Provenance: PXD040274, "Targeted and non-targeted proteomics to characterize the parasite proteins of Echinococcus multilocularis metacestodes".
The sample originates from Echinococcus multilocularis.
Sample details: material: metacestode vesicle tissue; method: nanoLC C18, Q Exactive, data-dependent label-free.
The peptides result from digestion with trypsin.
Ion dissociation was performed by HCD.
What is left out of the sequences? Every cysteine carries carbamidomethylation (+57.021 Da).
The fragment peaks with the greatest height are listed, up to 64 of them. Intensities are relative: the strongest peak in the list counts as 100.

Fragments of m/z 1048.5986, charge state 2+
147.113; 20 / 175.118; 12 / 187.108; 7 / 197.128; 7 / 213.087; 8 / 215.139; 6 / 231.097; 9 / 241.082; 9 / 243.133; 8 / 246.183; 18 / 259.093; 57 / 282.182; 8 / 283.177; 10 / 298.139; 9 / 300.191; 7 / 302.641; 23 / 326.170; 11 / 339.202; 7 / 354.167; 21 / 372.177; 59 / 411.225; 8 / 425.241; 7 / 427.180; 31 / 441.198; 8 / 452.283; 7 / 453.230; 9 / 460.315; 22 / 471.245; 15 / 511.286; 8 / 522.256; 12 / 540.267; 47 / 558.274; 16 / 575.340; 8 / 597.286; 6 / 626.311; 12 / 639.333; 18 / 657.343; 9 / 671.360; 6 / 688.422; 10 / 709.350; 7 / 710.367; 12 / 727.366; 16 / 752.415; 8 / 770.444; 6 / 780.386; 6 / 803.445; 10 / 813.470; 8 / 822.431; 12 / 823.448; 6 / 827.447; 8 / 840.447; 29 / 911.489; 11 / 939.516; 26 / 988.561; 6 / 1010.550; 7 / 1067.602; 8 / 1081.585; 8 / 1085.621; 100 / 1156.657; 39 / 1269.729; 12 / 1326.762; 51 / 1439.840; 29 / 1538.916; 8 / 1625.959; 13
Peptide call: EELVSVLGLAPGKDIDTIVK
Match confidence: very high, 99%
Error: +2.4 ppm
Explained intensity: 72%
Measured neutral mass: 2095.183 Da
Residues whose order the peaks leave open: G12-K13, T17-I18
Annotated peaks: 1085.621 y10, 372.177 b3, 259.093 b2, 1326.762 y13, 540.267 b5-H2O, 1156.657 y11, 1439.840 y14, 460.315 y4, 354.167 b3-H2O, 147.113 y1, 246.183 y2, 639.333 b6-H2O, 558.274 b5, 471.245 b4, 1625.959 y16, 1269.729 y12, 626.311 internal-PGKDID, 688.422 y6, 803.445 y7, 283.177 internal-PGK, 453.230 b4-H2O, 231.097 a2, 241.082 b2-H2O, 657.343 b6, 511.286 internal-PGKDI, 1067.602 y10-H2O, 575.340 y5, 752.415 b7-H2O, 243.133 internal-EL, 813.470 y16(2+), 282.182 internal-LAP, 1538.916 y15, 827.447 b8, 300.191 internal-LVS, 187.108 internal-VS, 339.202 internal-GLAP, 197.128 internal-TI-H2O, 988.561 y9, 770.444 b7, 215.139 internal-TI